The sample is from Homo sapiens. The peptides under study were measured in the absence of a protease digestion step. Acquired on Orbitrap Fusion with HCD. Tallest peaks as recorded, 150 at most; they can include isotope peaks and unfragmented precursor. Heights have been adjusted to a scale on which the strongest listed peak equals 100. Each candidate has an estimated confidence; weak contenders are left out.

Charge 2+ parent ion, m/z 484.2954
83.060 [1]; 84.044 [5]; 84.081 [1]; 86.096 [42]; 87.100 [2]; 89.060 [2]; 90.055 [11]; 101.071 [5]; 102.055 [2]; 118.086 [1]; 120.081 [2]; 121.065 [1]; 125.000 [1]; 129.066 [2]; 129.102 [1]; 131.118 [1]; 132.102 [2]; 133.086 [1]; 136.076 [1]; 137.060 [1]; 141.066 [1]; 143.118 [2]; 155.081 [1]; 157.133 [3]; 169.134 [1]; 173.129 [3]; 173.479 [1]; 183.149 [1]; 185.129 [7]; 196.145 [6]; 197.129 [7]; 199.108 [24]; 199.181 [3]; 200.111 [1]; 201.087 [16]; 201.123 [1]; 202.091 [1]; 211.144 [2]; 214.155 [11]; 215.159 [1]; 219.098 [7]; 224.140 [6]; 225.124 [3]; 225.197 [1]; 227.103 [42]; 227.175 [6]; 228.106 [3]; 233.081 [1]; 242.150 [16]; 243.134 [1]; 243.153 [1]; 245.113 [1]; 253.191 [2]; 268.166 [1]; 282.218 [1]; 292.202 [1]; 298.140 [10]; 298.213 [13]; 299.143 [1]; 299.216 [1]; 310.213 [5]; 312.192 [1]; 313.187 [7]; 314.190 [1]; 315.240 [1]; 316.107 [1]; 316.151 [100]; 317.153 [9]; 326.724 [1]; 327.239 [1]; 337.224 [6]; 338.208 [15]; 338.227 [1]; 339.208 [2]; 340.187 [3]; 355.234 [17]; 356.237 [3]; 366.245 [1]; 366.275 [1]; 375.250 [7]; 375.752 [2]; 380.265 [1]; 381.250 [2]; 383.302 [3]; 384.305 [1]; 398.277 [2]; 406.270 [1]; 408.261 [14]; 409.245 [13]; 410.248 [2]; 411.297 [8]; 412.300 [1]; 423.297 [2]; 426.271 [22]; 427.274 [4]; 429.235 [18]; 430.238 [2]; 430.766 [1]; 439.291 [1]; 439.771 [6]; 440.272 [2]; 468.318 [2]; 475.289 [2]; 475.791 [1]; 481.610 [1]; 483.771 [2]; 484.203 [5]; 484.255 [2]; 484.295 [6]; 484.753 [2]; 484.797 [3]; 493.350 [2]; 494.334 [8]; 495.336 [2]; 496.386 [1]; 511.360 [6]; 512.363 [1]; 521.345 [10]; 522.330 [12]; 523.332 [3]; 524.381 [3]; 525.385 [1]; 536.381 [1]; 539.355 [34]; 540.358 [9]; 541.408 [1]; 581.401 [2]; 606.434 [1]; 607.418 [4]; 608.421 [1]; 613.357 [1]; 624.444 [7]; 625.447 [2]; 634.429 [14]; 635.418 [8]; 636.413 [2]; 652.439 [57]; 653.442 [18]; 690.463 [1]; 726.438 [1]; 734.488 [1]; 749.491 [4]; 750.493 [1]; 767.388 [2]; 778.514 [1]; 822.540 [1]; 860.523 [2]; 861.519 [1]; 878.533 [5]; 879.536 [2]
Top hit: QLLAILPEA
Conf.: confident
Chemical formula: C45H78N10O13
Explained intensity: 83%
Cleavages seen: 7 of 8
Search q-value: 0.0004
Residues whose order the peaks leave open: Q1-L2
Peak assignments: 90.06 y1, 219.10 y2, 316.15 y3, 429.24 y4, 613.36 y6, 726.44 y7, 242.15 b2, 355.23 b3, 426.27 b4, 539.36 b5, 652.44 b6, 749.49 b7, 878.53 b8, 201.09 y2-H2O, 298.14 y3-H2O, 224.14 b2-H2O, 225.12 b2-NH3, 337.22 b3-H2O, 338.21 b3-NH3, 408.26 b4-H2O, 409.25 b4-NH3, 521.35 b5-H2O, 522.33 b5-NH3, 634.43 b6-H2O, 635.42 b6-NH3, 860.52 b8-H2O, 101.07 a1, 214.16 a2, 327.24 a3, 398.28 a4, 511.36 a5, 624.44 a6, 475.29 prec-H2O 2+, 484.30 prec 2+, 157.13 int LA-CO, 183.15 int LP-CO, 185.13 int LA, 199.11 int PE-CO, 199.18 int LL-CO, 211.14 int LP, 227.10 int PE, 227.18 int LL, 298.21 int LLA, 340.19 int LPE, 411.30 int LLAI, 84.04 imm. E-H2O, 86.10 imm. L/I, 102.06 imm. E, 87.10 imm. L/I isotope, 200.11 int PE-CO isotope, 202.09 y2-H2O isotope, 215.16 a2 isotope, 228.11 int PE isotope, 243.15 b2 isotope, 299.14 y3-H2O isotope, 299.22 int LLA isotope, 317.15 y3 isotope, 338.23 b3-H2O isotope, 339.21 b3-NH3 isotope, 356.24 b3 isotope, 410.25 b4-NH3 isotope, 412.30 int LLAI isotope, 427.27 b4 isotope, 430.24 y4 isotope, 475.79 prec-H2O 2+ isotope, 484.80 prec 2+ isotope, 512.36 a5 isotope, 523.33 b5-NH3 isotope, 540.36 b5 isotope, 625.45 a6 isotope, 653.44 b6 isotope, 750.49 b7 isotope, 861.52 b8-H2O isotope, 879.54 b8 isotope